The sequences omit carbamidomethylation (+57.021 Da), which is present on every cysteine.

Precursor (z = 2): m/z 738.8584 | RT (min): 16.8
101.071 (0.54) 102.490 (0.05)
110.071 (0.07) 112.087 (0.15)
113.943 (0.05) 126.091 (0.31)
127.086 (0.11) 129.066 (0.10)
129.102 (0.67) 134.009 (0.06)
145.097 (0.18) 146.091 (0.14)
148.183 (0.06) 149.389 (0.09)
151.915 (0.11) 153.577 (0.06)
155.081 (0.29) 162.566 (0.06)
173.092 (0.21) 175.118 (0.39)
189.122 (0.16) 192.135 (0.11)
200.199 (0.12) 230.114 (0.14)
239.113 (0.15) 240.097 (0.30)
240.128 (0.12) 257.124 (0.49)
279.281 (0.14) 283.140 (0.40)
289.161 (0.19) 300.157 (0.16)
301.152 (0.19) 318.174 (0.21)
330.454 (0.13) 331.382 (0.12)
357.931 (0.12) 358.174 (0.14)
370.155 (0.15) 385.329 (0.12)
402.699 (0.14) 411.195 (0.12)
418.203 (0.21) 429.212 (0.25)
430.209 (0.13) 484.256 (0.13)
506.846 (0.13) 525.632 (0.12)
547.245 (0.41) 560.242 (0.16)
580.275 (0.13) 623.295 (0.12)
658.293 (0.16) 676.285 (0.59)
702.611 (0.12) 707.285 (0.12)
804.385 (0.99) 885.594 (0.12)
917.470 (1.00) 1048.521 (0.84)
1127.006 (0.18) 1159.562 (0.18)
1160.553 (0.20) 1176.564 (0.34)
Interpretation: ATQQMIKEEENR (confidence 0.99)
Measured neutral mass: 1475.702 Da
Ion assignments:
y7: 917.470
y6: 804.385
y8: 1048.521
y5: 676.285
immonium Q: 101.071
int(QQ): 257.124
y4: 547.245
b3-H2O: 283.140
y1: 175.118
y9: 1176.564
b2-H2O: 155.081
b4: 429.212
y3: 418.203
b2: 173.092
b3: 301.152
y2: 289.161
a2: 145.097
b5: 560.242
immonium R-NH3: 112.087
y6 2+: 402.699
int(TQQ): 358.174
int(TQ): 230.114
y9-NH3 2+: 580.275
b4-H2O: 411.195

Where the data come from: Sample conditions: run type: standard. Method used for fragmentation: HCD. The peptides are synthetic standards.